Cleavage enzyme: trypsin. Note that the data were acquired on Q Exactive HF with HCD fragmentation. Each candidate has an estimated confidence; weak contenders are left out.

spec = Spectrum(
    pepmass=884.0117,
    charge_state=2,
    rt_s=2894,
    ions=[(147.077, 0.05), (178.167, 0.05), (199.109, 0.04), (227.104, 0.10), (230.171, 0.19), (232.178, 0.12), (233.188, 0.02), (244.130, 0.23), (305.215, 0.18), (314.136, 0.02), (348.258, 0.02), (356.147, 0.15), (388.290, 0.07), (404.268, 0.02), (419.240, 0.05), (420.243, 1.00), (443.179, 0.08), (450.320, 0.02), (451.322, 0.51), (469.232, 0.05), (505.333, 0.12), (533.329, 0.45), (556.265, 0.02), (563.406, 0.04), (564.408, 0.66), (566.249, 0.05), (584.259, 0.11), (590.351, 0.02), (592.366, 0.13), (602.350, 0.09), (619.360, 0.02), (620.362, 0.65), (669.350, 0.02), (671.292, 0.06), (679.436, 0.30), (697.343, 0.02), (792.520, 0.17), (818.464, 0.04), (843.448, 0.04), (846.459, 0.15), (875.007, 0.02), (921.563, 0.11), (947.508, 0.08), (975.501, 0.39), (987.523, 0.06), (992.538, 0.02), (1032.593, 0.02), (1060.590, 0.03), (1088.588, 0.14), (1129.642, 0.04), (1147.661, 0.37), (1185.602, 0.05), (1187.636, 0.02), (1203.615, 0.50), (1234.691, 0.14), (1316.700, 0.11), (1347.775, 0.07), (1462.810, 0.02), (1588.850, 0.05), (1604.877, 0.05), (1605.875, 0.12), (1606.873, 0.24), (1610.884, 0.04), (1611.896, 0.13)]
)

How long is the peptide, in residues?
Residues: 10.

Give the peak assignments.
| m/z | ion |
|---|---|
| 420.243 | b1 |
| 564.408 | y2 |
| 620.362 | b3 |
| 451.322 | y1 |
| 1203.615 | b8 |
| 533.329 | b2 |
| 975.501 | b6 |
| 1147.661 | y7 |
| 679.436 | y3 |
| 305.215 | cleaved tag |
| 792.520 | y4 |
| 356.147 | PEE internal |
| 846.459 | b5 |
| 1234.691 | y8 |
| 1088.588 | b7 |
| 592.366 | a3 |
| 505.333 | a2 |
| 1316.700 | b9 |
| 921.563 | y5 |
| 584.259 | PEEID internal |
| 227.104 | PE internal |
| 602.350 | b3-H2O |
| 443.179 | SPEE internal |
| 947.508 | a6 |
| 1347.775 | y9 |
| 469.232 | PEEI internal |
| 1185.602 | b8-H2O |
| 818.464 | a5 |
| 1129.642 | y7-H2O |
| 199.109 | PE-CO internal |
| 1060.590 | a7 |
| 697.343 | PEEIDL internal |
| 1032.593 | y6-H2O |
| 314.136 | SPE internal |
| 875.007 | p-H2O^2 |

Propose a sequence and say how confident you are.
(tmtpro)-DISPEEIDLK(tmtpro) (secure)